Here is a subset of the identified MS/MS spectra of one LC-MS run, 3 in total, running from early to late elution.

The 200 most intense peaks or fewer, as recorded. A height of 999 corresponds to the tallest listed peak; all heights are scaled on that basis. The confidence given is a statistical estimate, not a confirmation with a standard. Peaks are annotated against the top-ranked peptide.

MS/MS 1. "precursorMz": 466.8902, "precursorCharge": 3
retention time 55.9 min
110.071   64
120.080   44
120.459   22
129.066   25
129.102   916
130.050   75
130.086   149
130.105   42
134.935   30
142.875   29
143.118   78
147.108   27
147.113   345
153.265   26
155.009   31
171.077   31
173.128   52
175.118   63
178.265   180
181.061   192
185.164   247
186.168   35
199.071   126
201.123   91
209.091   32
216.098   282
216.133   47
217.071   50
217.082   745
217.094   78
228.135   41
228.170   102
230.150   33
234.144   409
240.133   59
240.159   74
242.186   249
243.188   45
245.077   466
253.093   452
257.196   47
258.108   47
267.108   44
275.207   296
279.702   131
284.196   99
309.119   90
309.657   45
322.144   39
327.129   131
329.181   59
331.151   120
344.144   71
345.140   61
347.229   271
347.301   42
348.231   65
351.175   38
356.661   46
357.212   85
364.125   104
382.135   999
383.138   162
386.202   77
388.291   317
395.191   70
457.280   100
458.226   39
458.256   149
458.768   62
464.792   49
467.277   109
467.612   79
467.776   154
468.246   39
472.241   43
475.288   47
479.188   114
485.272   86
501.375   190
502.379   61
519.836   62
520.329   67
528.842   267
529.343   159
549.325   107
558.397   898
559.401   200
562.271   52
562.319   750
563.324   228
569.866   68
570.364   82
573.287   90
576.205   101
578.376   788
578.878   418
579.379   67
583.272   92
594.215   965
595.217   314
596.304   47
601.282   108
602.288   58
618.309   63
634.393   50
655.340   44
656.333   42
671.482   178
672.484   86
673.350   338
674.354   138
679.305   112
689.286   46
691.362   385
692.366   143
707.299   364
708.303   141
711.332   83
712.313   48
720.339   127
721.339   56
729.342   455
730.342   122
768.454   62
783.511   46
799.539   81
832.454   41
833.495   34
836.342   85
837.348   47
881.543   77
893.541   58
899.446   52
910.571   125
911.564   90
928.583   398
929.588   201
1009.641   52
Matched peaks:
| m/z | ion |
|---|---|
| 147.113 | y1 |
| 234.144 | y2 |
| 347.229 | y3 |
| 475.288 | y4 |
| 562.319 | y5 |
| 691.362 | y6 |
| 573.287 | y10^2 |
| 253.093 | b2 |
| 382.135 | b3 |
| 479.188 | b4 |
| 594.215 | b5 |
| 707.299 | b6 |
| 836.342 | b7 |
| 129.102 | y1-H2O |
| 130.086 | y1-NH3 |
| 216.133 | y2-H2O |
| 457.280 | y4-H2O |
| 458.256 | y4-NH3 |
| 673.350 | y6-H2O |
| 364.125 | b3-H2O |
| 576.205 | b5-H2O |
| 689.286 | b6-H2O |
| 679.305 | a6 |
| 327.129 | int(ESQ-H2O) |
| 329.181 | int(SQI) |
| 345.140 | int(ESQ) |
| 458.226 | int(LESQ) |
| 110.071 | immonium H |
| 130.105 | y1-H2O 13C |
| 348.231 | y3 13C |
| 383.138 | b3 13C |
| 563.324 | y5 13C |
| 595.217 | b5 13C |
| 674.354 | y6-H2O 13C |
| 692.366 | y6 13C |
| 708.303 | b6 13C |
| 837.348 | b7 13C |
Sequence: DHEPDLESQISK with an M+1 precursor (confidence 99%)
PTMs: none
Residues the ladder does not order: D1-H2

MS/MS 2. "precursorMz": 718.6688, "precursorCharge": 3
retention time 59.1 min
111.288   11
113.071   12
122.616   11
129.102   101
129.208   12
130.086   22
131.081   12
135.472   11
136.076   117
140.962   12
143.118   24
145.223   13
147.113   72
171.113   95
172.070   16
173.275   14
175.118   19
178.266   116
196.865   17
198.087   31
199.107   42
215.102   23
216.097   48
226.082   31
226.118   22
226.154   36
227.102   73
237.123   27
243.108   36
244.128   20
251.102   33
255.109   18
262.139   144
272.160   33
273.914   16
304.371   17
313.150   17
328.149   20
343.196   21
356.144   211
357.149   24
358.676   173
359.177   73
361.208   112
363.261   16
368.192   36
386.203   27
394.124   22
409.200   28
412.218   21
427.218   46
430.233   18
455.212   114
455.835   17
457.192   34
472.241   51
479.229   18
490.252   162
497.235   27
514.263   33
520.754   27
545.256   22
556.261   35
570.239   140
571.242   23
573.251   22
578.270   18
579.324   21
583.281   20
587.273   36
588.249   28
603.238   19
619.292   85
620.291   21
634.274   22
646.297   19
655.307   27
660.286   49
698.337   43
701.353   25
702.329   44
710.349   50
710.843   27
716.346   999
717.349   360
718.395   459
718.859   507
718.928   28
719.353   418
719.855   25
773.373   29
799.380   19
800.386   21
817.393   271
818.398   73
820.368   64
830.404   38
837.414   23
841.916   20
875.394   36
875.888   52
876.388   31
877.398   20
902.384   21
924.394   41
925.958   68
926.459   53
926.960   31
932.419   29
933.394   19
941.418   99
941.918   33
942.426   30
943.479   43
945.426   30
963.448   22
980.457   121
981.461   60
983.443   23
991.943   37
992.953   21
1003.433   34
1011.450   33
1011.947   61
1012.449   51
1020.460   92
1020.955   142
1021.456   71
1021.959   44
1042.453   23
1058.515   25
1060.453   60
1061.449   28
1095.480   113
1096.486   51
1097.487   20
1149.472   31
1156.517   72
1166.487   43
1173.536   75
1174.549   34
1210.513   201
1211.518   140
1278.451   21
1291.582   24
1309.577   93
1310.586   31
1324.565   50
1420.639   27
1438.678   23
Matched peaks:
| m/z | ion |
|---|---|
| 147.113 | y1 |
| 262.139 | y2 |
| 361.208 | y3 |
| 490.252 | y4 |
| 619.292 | y5 |
| 716.346 | y6 |
| 358.676 | y6^2 |
| 817.393 | y7 |
| 409.200 | y7^2 |
| 980.457 | y8 |
| 1095.480 | y9 |
| 1210.513 | y10 |
| 1309.577 | y11 |
| 820.368 | y14^2 |
| 941.418 | y16^2 |
| 991.943 | y17^2 |
| 1020.460 | y18^2 |
| 171.113 | b2 |
| 272.160 | b3 |
| 386.203 | b4 |
| 514.263 | b5 |
| 943.479 | b9 |
| 472.241 | b9^2 |
| 1058.515 | b10 |
| 1173.536 | b11 |
| 587.273 | b11^2 |
| 129.102 | y1-H2O |
| 130.086 | y1-NH3 |
| 244.128 | y2-H2O |
| 343.196 | y3-H2O |
| 698.337 | y6-H2O |
| 799.380 | y7-H2O |
| 875.394 | y15-H2O^2 |
| 875.888 | y15-NH3^2 |
| 932.419 | y16-H2O^2 |
| 1011.450 | y18-H2O^2 |
| 1011.947 | y18-NH3^2 |
| 368.192 | b4-H2O |
| 497.235 | b5-NH3 |
| 583.281 | b6-H2O |
| 520.754 | b10-H2O^2 |
| 1156.517 | b11-NH3 |
| 578.270 | b11-H2O^2 |
| 660.286 | b12-NH3^2 |
| 143.118 | a2 |
| 198.087 | int(TN-H2O) |
| 199.107 | int(TP) |
| 215.102 | int(VD) |
| 216.097 | int(TN) |
| 227.102 | int(PE) |
| 243.108 | int(NQ) |
| 328.149 | int(TPE) |
| 356.144 | int(PEE) |
| 394.124 | int(DDY) |
| 455.212 | int(PEEV) |
| 457.192 | int(TPEE) |
| 570.239 | int(PEEVD) |
| 136.076 | immonium Y |
| 357.149 | int(PEE) 13C |
| 359.177 | y6^2 13C |
| 571.242 | int(PEEVD) 13C |
| 620.291 | y5 13C |
| 717.349 | y6 13C |
| 800.386 | y7-H2O 13C |
| 818.398 | y7 13C |
| 876.388 | y15-NH3^2 13C |
| 941.918 | y16^2 13C |
| 942.426 | y16^2 13C2 |
| 981.461 | y8 13C |
| 1012.449 | y18-NH3^2 13C |
| 1020.955 | y18^2 13C |
| 1021.456 | y18^2 13C2 |
| 1021.959 | y18^2 13C3 |
| 1096.486 | y9 13C |
| 1097.487 | y9 13C2 |
| 1174.549 | b11 13C |
| 1211.518 | y10 13C |
| 1310.586 | y11 13C |
Sequence: LGTNQSDKVDDYTPEEVDK with an M+1 precursor (confidence 99%)
PTMs: none
Residues the ladder does not order: S6-K8

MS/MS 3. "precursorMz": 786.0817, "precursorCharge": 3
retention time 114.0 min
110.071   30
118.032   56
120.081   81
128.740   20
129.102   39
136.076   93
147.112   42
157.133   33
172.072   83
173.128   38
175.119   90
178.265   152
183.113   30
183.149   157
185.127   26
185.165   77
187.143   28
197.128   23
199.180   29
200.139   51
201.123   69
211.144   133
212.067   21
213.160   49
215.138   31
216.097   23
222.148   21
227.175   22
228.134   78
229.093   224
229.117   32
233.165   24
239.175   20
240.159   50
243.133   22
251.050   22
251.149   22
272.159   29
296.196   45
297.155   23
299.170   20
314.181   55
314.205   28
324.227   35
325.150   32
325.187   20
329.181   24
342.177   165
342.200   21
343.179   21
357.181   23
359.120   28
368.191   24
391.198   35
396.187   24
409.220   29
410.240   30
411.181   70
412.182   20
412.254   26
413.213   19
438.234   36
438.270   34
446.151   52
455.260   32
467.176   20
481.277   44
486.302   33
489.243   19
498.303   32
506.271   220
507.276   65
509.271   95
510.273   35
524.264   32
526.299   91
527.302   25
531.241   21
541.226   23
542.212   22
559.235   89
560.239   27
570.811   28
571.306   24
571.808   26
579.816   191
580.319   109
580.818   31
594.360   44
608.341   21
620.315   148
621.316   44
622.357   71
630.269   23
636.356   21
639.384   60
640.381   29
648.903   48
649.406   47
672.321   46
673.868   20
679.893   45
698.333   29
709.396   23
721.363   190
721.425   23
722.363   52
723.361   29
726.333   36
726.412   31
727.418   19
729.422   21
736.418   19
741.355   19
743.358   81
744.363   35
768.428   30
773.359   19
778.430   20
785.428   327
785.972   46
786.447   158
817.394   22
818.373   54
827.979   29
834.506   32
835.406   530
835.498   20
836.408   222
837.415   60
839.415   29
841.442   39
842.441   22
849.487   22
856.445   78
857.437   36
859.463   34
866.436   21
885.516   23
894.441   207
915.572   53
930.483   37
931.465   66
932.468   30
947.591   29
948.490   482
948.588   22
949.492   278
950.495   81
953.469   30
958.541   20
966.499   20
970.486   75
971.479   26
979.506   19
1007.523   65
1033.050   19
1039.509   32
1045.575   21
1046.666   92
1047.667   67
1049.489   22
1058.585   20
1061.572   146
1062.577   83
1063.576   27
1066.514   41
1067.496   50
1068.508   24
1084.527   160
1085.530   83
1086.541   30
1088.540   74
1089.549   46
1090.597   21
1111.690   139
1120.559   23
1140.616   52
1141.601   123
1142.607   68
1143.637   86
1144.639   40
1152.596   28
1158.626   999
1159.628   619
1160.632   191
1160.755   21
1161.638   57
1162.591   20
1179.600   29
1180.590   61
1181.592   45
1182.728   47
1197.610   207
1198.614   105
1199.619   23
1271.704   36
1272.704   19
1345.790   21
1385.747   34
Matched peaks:
| m/z | ion |
|---|---|
| 175.119 | y1 |
| 409.220 | y3 |
| 506.271 | y4 |
| 620.315 | y5 |
| 721.363 | y6 |
| 835.406 | y7 |
| 948.490 | y8 |
| 1061.572 | y9 |
| 1158.626 | y10 |
| 579.816 | y10^2 |
| 1271.704 | y11 |
| 636.356 | y11^2 |
| 1385.747 | y12 |
| 172.072 | b2 |
| 229.093 | b3 |
| 342.177 | b4 |
| 455.260 | b5 |
| 526.299 | b6 |
| 639.384 | b7 |
| 726.412 | b8 |
| 841.442 | b9 |
| 970.486 | b10 |
| 1084.527 | b11 |
| 1197.610 | b12 |
| 489.243 | y4-NH3 |
| 817.394 | y7-H2O |
| 818.373 | y7-NH3 |
| 930.483 | y8-H2O |
| 931.465 | y8-NH3 |
| 1140.616 | y10-H2O |
| 1141.601 | y10-NH3 |
| 570.811 | y10-H2O^2 |
| 212.067 | b3-NH3 |
| 325.150 | b4-NH3 |
| 438.234 | b5-NH3 |
| 509.271 | b6-NH3 |
| 622.357 | b7-NH3 |
| 1066.514 | b11-H2O |
| 1067.496 | b11-NH3 |
| 1179.600 | b12-H2O |
| 1180.590 | b12-NH3 |
| 314.181 | a4 |
| 498.303 | a6 |
| 157.133 | int(LA-CO) |
| 173.128 | int(LS-CO) |
| 183.113 | int(LS-H2O) |
| 183.149 | int(LP-CO) |
| 185.127 | int(LA) |
| 199.180 | int(IL-CO) |
| 200.139 | int(NL-CO) |
| 201.123 | int(LS) |
| 211.144 | int(LP) |
| 216.097 | int(NT) |
| 227.175 | int(IL) |
| 228.134 | int(NL) |
| 272.159 | int(ALS) |
| 324.227 | int(LPI) |
| 325.187 | int(NLP) |
| 329.181 | int(INT) |
| 359.120 | int(DEN) |
| 438.270 | int(NLPI) |
| 446.151 | int(SDEN) |
| 120.081 | immonium F |
| 343.179 | b4 13C |
| 507.276 | y4 13C |
| 510.273 | b6-NH3 13C |
| 527.302 | b6 13C |
| 580.319 | y10^2 13C |
| 580.818 | y10^2 13C2 |
| 621.316 | y5 13C |
| 722.363 | y6 13C |
| 723.361 | y6 13C2 |
| 727.418 | b8 13C |
| 836.408 | y7 13C |
| 837.415 | y7 13C2 |
| 842.441 | b9 13C |
| 932.468 | y8-NH3 13C |
| 949.492 | y8 13C |
| 950.495 | y8 13C2 |
| 1062.577 | y9 13C |
| 1063.576 | y9 13C2 |
| 1068.508 | b11-NH3 13C |
| 1085.530 | b11 13C |
| 1086.541 | b11 13C2 |
| 1142.607 | y10-NH3 13C |
| 1159.628 | y10 13C |
| 1160.632 | y10 13C2 |
| 1161.638 | y10 13C3 |
| 1181.592 | b12-NH3 13C |
| 1198.614 | b12 13C |
| 1199.619 | b12 13C2 |
| 1272.704 | y11 13C |
Sequence: NGGILALSDENLPIINTNPSFR with an M+1 precursor (confidence 99%)
PTMs: none
Residues the ladder does not order: N1-G2, S20-F21

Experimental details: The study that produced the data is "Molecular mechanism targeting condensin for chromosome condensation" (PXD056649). The sample originates from Saccharomyces cerevisiae. Sample conditions: material: recombinant full-length Sgo1 with condensin holo-complex; treatment: BS3 crosslinking; extract: gel band, GluC then trypsin digest. The proteins had been digested by trypsin. What were the spectra measured on? Orbitrap Fusion Lumos.